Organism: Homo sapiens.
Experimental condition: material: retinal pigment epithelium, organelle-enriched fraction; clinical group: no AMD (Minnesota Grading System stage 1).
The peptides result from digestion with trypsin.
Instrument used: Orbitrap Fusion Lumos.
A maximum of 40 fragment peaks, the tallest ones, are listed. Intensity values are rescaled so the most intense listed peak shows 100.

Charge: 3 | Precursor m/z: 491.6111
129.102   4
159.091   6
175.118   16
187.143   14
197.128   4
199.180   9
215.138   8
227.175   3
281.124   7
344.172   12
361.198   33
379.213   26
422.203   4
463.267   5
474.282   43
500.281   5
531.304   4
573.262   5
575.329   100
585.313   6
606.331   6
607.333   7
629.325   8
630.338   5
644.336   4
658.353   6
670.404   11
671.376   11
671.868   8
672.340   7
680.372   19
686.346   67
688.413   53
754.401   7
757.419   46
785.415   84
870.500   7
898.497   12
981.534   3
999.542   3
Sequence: ITREEGVLTLWR
Est. probability: 99%
Modified residues: none
Chemical formula: C66H109N19O19
Monoisotopic mass: 1471.8147 Da
Bond coverage: 10 of 11
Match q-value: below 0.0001
From protein: Mitochondrial 2-oxoglutarate/malate carrier protein (SLC25A11, Q02978)
Position in protein: 171-182
Order not shown by the fragments: R3-E4
Peak assignments:
175.118 → y1+
361.198 → y2+
474.282 → y3+
575.329 → y4+
688.413 → y5+
680.372 → y11++
215.138 → b2+
500.281 → b4+
629.325 → b5+
686.346 → b6+
785.415 → b7+
898.497 → b8+
999.542 → b9+
344.172 → y2-NH3+
670.404 → y5-H2O+
197.128 → b2-H2O+
981.534 → b9-H2O+
187.143 → a2+
658.353 → a6+
757.419 → a7+
870.500 → a8+
159.091 → immonium W